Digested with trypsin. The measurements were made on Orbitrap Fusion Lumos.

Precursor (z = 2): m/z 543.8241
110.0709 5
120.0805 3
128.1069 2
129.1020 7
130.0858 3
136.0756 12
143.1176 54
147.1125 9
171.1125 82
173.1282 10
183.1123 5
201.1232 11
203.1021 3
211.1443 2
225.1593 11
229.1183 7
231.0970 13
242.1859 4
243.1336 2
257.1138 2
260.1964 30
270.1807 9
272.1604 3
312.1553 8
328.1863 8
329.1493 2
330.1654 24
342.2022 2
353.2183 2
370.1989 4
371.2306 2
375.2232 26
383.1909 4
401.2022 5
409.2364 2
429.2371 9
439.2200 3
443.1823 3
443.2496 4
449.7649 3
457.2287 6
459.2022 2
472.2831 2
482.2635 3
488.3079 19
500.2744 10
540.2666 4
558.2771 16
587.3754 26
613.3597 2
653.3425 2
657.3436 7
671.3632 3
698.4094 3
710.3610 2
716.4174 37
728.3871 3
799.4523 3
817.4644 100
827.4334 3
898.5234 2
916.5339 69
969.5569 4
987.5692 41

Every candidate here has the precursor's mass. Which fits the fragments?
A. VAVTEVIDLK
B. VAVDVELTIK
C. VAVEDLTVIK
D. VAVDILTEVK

A, i.e. VAVTEVIDLK.

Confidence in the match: confident
Identified fragments:
y1 147.1125
y2 260.1964
y3 375.2232
y4 488.3079
y5 587.3754
y6 716.4174
y7 817.4644
y7++ 409.2364
y8 916.5339
y9 987.5692
b2 171.1125
b3 270.1807
b4 371.2306
b5 500.2744
y1-H2O 129.1020
y1-NH3 130.0858
y6-H2O 698.4094
y7-H2O 799.4523
y8-H2O 898.5234
y8-H2O++ 449.7649
y9-H2O 969.5569
b4-H2O 353.2183
b5-H2O 482.2635
a2 143.1176
a3 242.1859
VT-CO internal 173.1282
VT-H2O internal 183.1123
VT internal 201.1232
TE-CO internal 203.1021
EV internal 229.1183
TE internal 231.0970
AVT internal 272.1604
VTE-H2O internal 312.1553
VID internal 328.1863
VTE internal 330.1654
EVI internal 342.2022
AVTE internal 401.2022
VTEV internal 429.2371
TEVI internal 443.2496
EVID internal 457.2287